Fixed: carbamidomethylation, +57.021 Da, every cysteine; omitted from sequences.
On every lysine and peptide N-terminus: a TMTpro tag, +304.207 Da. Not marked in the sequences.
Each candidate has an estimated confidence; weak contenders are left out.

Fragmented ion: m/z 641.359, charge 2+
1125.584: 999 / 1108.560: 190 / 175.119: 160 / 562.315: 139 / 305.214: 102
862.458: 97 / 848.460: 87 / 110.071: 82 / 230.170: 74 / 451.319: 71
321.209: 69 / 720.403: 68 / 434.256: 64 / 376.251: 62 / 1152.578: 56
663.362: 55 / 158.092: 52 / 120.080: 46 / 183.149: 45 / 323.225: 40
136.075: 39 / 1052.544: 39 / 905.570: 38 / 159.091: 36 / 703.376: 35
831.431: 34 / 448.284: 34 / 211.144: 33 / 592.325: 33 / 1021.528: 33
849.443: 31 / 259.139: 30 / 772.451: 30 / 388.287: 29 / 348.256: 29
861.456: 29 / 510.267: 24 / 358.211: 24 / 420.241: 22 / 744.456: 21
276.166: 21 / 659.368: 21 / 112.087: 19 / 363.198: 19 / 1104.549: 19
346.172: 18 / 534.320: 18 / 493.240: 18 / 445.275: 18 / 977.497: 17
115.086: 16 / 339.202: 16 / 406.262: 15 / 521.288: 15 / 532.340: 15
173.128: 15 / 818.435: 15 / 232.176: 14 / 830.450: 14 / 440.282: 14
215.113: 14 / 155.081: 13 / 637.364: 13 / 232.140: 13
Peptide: EQPIFSTR (prob. 99%)
Mods: only the fixed ones
Chemical formula: C51[13C]7H93N13[15N]2O17
Explained intensity: 31%
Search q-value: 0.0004
Measured neutral mass: 1280.703 Da
Order taken from the database: none
Fragment assignments:
1125.584: 999 = n/a / 1108.560: 190 = n/a / 175.119: 160 = y1 / 562.315: 139 = b2 / 305.214: 102 = whole tag
862.458: 97 = n/a / 848.460: 87 = y7 / 110.071: 82 = n/a / 230.170: 74 = n/a / 451.319: 71 = n/a
321.209: 69 = n/a / 720.403: 68 = y6 / 434.256: 64 = b1 / 376.251: 62 = n/a / 1152.578: 56 = n/a
663.362: 55 = n/a / 158.092: 52 = y1-NH3 / 120.080: 46 = immonium F / 183.149: 45 = n/a / 323.225: 40 = n/a
136.075: 39 = n/a / 1052.544: 39 = n/a / 905.570: 38 = n/a / 159.091: 36 = n/a / 703.376: 35 = y6-NH3
831.431: 34 = y7-NH3 / 448.284: 34 = n/a / 211.144: 33 = n/a / 592.325: 33 = n/a / 1021.528: 33 = n/a
849.443: 31 = n/a / 259.139: 30 = y2-NH3 / 772.451: 30 = b4 / 388.287: 29 = n/a / 348.256: 29 = n/a
861.456: 29 = n/a / 510.267: 24 = y4 / 358.211: 24 = int(PIF) / 420.241: 22 = n/a / 744.456: 21 = a4
276.166: 21 = y2 / 659.368: 21 = b3 / 112.087: 19 = immonium R-NH3 / 363.198: 19 = y3 / 1104.549: 19 = n/a
346.172: 18 = y3-NH3 / 534.320: 18 = a2 / 493.240: 18 = y4-NH3 / 445.275: 18 = n/a / 977.497: 17 = n/a
115.086: 16 = n/a / 339.202: 16 = int(QPI) / 406.262: 15 = a1 / 521.288: 15 = n/a / 532.340: 15 = n/a
173.128: 15 = n/a / 818.435: 15 = n/a / 232.176: 14 = n/a / 830.450: 14 = y7-H2O / 440.282: 14 = n/a
215.113: 14 = n/a / 155.081: 13 = n/a / 637.364: 13 = n/a / 232.140: 13 = n/a

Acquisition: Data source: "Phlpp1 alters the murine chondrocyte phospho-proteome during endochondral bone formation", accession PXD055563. Organism(s): Mus musculus. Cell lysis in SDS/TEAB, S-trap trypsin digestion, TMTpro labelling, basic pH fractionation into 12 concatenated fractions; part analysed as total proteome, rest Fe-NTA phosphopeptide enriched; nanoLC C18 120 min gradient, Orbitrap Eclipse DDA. Recorded for this sample: material: chondrocytes; extract: total protein (unenriched); fraction: 01. Digestion protease: trypsin.